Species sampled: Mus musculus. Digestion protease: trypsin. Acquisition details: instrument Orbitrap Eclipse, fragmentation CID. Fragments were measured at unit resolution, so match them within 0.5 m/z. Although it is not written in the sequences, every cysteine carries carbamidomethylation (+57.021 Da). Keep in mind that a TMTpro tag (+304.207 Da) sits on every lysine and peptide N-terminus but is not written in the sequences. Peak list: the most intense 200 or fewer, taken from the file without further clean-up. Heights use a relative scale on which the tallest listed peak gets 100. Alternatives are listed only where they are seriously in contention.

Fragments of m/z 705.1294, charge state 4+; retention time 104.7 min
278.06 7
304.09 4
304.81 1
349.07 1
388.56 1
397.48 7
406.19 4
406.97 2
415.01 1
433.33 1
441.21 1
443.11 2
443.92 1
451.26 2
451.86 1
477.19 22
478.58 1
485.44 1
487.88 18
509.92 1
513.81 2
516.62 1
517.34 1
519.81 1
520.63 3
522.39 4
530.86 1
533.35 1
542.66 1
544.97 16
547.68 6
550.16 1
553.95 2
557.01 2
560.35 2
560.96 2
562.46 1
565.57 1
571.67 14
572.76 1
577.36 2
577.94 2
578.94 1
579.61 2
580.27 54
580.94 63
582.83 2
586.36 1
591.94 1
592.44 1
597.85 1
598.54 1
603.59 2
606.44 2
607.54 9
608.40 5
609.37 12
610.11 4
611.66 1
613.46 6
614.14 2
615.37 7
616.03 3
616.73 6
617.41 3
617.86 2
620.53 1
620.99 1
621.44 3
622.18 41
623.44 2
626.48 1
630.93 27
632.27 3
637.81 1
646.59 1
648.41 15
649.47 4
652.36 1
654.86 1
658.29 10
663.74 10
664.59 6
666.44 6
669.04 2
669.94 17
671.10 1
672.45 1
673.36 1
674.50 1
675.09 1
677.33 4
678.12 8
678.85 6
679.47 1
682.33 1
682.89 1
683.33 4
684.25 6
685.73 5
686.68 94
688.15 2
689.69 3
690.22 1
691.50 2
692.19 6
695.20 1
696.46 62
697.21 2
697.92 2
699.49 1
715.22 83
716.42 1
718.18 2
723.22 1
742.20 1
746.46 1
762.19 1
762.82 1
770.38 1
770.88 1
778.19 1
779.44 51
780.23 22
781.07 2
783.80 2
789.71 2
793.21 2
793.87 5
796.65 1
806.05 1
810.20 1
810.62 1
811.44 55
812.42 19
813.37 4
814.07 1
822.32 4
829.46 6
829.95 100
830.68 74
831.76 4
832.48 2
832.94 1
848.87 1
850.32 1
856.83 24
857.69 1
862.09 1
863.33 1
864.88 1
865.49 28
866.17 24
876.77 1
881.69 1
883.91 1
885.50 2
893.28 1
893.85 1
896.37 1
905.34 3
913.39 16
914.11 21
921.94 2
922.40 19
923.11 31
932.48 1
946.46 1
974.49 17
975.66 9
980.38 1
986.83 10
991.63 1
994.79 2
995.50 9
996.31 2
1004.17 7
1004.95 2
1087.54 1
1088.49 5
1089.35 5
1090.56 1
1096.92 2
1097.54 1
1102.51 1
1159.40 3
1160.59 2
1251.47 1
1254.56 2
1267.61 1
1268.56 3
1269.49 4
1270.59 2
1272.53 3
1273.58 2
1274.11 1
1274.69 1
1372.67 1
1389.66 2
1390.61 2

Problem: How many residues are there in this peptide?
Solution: It has 18 residues.

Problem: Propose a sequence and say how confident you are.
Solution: LETYYNATEPVISFYDKR
Certainty: 99%

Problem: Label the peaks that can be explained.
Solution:
607.54 → y2
715.22 → y9(2+)
477.19 → y9(3+)
779.44 → y10(2+)
829.95 → y11(2+)
865.49 → y12(2+)
922.40 → y13(2+)
1004.17 → y14(2+)
669.94 → y14(3+)
648.41 → b3
811.44 → b4
974.49 → b5
487.88 → b5(2+)
1088.49 → b6
544.97 → b6(2+)
580.27 → b7(2+)
630.93 → b8(2+)
1389.66 → b9
913.39 → y13-18(2+)
686.68 → b9-18(2+)
995.50 → y14-17(2+) or y14-18(2+)
649.47 → b3+i
812.42 → b4+i
975.66 → b5+i
1390.61 → b9+i